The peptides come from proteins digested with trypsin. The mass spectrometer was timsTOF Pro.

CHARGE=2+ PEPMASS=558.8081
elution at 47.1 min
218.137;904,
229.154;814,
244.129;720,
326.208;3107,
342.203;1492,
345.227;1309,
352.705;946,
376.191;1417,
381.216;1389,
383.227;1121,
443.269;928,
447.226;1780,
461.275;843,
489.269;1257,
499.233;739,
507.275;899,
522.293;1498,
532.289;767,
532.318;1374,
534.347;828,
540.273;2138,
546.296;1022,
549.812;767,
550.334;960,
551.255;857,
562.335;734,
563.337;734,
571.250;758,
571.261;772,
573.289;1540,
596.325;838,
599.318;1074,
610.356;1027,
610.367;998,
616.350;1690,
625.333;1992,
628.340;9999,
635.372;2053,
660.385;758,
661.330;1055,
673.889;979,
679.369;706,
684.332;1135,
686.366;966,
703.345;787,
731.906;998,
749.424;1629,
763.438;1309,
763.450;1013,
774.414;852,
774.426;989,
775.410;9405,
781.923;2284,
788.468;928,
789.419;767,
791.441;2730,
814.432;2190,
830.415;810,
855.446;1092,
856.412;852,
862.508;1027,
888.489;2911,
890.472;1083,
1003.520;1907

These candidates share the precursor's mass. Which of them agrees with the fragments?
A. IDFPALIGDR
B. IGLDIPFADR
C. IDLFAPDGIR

Answer: C

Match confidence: confident
Interpreted peaks: 342.203 (b3); 345.227 (y3); 447.226 (DLFA internal); 461.275 (a4); 489.269 (b4); 540.273 (y5-NH3); 628.340 (y6); 775.410 (y7); 888.489 (y8); 1003.520 (y9)